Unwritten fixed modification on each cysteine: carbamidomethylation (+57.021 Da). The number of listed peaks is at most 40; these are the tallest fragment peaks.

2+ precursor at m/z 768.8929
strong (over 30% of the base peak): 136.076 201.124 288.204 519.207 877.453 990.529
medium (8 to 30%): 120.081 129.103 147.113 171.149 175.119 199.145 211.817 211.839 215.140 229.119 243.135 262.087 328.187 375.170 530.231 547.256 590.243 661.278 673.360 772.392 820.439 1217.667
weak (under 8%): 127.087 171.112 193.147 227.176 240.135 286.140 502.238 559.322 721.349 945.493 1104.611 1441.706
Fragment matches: 877.453 is y8; 990.529 is y9; 288.204 is y2; 201.124 is internal DL-CO; 229.119 is internal DL; 120.081 is imm. F; 1217.667 is y11; 547.256 is b5; 375.170 is internal M[Oxidation]NL; 175.119 is y1; 820.439 is y7; 530.231 is b5-NH3; 262.087 is internal M[Oxidation]N; 673.360 is y6; 286.140 is internal GDL; 559.322 is y5; 171.112 is internal LG; 227.176 is internal LL
Best hit: TAM[Oxidation]NLLGFNVGDLR (confidence 50%); or TAM[Oxidation]NILGFNVGDLR (confidence 50%)
Neutral mass: 1535.771 Da

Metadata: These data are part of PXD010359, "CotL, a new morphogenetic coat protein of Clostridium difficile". In terms of species, the sample is from Clostridioides difficile 630. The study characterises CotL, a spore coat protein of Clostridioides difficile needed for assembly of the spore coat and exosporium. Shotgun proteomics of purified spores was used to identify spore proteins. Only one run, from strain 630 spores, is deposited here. Sample conditions: strain: 630; material: spores; extract: total spore proteins, urea 8 M. The digesting enzyme was trypsin. Instrument = Q Exactive HF; fragmentation = HCD.